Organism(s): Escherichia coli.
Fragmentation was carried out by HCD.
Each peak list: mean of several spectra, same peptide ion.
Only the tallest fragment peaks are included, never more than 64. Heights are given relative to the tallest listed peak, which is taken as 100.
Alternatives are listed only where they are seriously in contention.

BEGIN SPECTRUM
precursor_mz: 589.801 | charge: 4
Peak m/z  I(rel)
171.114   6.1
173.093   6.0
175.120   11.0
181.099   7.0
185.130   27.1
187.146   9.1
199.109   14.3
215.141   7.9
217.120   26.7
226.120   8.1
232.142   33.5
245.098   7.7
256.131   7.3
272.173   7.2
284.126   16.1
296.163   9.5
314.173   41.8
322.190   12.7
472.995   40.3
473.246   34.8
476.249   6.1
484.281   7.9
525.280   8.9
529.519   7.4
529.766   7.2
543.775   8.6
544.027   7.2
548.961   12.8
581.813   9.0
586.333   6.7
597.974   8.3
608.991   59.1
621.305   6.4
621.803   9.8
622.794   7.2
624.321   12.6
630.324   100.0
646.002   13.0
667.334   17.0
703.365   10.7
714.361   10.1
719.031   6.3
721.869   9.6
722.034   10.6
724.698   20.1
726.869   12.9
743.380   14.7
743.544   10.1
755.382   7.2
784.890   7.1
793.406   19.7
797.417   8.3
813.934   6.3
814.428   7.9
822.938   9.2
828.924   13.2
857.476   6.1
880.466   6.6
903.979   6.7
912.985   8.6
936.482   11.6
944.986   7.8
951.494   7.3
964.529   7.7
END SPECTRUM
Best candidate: ALGPEPM(+15.99)AAAYVQPSRRPTDGR
Confidence in the match: 0.90
Monoisotopic mass: 2355.1754 Da
Ions assigned: y1 = 175.120 | b2 = 185.130 | y2 = 232.142 | internal GPE = 284.126 | y14^3 = 525.280 | y19^4 = 529.519 | y19^4+i = 529.766 | y20^4 = 543.775 | y20^4+i = 544.027 | y15^3 = 548.961 | y16^3 = 597.974 | y17^3 = 630.324 | y20^3 = 724.698 | y13-NH3^2 = 743.380 | y15-H2O^2 = 813.934 | y15-NH3^2 = 814.428 | y15^2 = 822.938 | y7 = 857.476 | y17-CH4SO^2 = 912.985 | y17^2 = 944.986